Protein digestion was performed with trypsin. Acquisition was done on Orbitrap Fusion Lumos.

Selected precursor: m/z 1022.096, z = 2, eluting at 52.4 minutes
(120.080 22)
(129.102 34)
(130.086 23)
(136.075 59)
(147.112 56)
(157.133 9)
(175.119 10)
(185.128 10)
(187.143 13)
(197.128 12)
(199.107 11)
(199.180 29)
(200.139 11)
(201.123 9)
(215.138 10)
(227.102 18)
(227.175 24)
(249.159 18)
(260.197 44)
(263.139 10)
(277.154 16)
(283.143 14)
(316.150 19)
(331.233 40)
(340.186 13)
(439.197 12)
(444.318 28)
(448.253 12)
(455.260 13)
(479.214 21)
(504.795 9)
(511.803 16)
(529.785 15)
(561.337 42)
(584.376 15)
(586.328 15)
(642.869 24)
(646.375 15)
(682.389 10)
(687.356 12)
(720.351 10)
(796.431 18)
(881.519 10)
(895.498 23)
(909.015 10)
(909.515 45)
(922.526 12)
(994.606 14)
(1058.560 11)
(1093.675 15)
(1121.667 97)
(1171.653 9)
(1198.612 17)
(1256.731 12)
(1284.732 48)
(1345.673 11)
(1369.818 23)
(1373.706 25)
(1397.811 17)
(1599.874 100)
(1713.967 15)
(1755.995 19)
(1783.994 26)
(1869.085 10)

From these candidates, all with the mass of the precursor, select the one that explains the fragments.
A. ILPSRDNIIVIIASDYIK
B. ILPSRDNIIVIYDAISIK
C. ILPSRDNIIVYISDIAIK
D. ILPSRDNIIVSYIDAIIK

(C)

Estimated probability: 99%
Assignments: y1-H2O 129.102, y1-NH3 130.086, imm. Y 136.075, y1 147.112, int IA-CO 157.133, int IA 185.128, a2 199.180, int IS 201.123, b2 227.175, int YI-CO 249.159, y2 260.197, int VY 263.139, int YI 277.154, int ISD 316.150, y3 331.233, y4 444.318, int YISD 479.214, b9++ 511.803, b10++ 561.337, b11++ 642.869, y6 646.375, b6 682.389, b7 796.431, a8 881.519, y16++ 909.015, b8 909.515, y8 922.526, a10 1093.675, b10 1121.667, a11 1256.731, b11 1284.732, a12 1369.818, b12 1397.811, b14 1599.874, a16 1755.995, b16 1783.994